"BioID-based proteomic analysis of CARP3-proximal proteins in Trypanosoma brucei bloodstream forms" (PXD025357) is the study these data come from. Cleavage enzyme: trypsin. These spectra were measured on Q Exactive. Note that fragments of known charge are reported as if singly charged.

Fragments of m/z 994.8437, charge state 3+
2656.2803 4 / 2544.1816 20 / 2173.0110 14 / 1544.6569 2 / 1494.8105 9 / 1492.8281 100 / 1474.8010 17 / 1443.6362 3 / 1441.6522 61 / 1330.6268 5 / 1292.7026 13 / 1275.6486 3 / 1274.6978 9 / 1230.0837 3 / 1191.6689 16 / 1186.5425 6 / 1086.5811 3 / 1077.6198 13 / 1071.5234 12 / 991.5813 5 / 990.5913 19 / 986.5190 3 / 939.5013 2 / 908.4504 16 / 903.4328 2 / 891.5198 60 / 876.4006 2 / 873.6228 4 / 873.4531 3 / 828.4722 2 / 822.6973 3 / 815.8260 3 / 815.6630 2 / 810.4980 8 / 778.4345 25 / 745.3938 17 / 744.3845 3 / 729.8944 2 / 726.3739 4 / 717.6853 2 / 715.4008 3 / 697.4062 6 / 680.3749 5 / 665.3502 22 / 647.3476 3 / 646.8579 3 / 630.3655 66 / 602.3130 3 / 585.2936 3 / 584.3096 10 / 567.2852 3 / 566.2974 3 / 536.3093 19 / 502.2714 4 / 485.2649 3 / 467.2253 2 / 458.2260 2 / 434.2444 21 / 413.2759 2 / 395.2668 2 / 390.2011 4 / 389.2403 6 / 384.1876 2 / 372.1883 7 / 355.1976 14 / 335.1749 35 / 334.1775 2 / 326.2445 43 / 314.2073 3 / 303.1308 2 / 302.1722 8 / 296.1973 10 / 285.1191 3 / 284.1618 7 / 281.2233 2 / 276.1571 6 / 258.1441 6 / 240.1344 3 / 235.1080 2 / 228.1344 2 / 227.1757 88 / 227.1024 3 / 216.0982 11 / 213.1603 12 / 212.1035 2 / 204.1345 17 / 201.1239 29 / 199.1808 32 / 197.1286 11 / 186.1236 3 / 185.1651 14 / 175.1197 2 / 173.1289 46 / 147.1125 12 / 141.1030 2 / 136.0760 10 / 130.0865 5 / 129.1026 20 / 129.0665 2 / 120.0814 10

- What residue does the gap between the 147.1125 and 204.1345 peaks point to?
  The step is 57.0220; glycine (G) has residue mass 57.0215 and matches it.

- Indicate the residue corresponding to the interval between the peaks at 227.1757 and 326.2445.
  They sit 99.0688 apart, and that matches valine (V) (residue mass 99.0684).

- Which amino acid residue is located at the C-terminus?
  Lysine, i.e. K.

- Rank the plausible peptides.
  LLVISGNLPEKFIEENDYYDPVVMGK, 99%

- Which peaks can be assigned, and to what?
  120.0814	F immonium
129.1026	y1-H2O
130.0865	y1-NH3
136.0760	Y immonium
147.1125	y1
186.1236	y2-H2O
199.1808	a2
204.1345	y2
227.1757	b2
240.1344	internal ISG-H2O
258.1441	internal ISG
296.1973	internal PVV
326.2445	b3
335.1749	y3
355.1976	internal PEK
372.1883	internal ISGN
390.2011	internal FIE
413.2759	internal LVIS
434.2444	y4
630.3655	y6
745.3938	y7
810.4980	b8
908.4504	y8
1071.5234	y9
1186.5425	y10
2173.0110	y18
2544.1816	y22